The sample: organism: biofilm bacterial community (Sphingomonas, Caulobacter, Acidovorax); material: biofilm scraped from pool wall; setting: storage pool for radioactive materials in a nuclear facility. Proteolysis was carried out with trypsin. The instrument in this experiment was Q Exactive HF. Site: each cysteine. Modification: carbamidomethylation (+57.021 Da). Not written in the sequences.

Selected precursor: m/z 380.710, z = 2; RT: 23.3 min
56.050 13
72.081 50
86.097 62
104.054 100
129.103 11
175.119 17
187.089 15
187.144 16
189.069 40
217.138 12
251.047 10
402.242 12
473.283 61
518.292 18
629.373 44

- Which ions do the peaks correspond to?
  175.119: y1 +R | 402.242: y3 +LN | 473.283: y4 +A | 629.373: y6 +GV | 189.069: b2 +MG | 72.081: imm V | 86.097: imm L/I | 104.054: imm M

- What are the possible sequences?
  MGVALNR
Certainty: 95%
Competing matches: nothing close